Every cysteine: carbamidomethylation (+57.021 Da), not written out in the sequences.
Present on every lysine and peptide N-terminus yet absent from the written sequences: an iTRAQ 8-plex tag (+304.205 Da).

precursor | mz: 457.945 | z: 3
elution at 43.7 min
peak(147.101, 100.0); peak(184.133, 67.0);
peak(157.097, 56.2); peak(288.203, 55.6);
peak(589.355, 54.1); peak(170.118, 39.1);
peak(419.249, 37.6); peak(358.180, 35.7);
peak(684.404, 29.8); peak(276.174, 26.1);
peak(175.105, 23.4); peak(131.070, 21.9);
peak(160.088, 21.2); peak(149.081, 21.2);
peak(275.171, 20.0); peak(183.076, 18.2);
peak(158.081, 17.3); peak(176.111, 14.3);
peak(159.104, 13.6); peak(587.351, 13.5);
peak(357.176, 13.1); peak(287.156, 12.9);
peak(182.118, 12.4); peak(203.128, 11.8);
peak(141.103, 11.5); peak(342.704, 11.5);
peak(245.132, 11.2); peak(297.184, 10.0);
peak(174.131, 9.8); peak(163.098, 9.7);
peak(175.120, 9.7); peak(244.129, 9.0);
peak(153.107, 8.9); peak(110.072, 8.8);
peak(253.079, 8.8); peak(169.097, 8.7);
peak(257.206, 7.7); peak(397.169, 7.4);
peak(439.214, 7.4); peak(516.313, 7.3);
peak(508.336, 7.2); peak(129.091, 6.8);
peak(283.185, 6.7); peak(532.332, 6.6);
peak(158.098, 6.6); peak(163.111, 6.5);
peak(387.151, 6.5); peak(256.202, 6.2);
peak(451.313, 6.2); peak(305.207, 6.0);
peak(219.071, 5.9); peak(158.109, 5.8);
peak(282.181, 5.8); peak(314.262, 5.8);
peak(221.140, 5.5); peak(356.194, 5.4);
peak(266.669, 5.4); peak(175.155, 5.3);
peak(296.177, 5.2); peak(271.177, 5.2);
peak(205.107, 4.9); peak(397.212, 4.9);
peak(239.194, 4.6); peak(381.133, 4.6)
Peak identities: 175.120 [y1], 271.177 [y2-NH3], 282.181 [internal PAL], 288.203 [y2], 342.704 [y6^2+], 419.249 [b1], 516.313 [y4], 532.332 [b2], 587.351 [y5], 589.355 [b3], 684.404 [y6]
Best candidate: NLGVPALDIR (prob. 0.99)
PTMs: only the fixed ones | Elemental formula: C54[13C]7H106N17[15N]O17 | Calculated mass: 1370.8189 Da | Intensity explained: 23% | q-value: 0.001 | Protein: glutamate carboxypeptidase II (C7M84_003149, A0A423TNU3) | Observed mass: 1370.813 Da | Specificity: one end was not made by the enzyme | Stretches of unproven order: L7-D8

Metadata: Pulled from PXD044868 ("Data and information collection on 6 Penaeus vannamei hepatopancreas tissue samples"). Taxon: Penaeus vannamei. Experimental condition: material: hepatopancreas; treatment: white spot syndrome virus infection; time: 12 h post infection. Peptides were generated by digestion with trypsin. Data acquired on Q Exactive HF.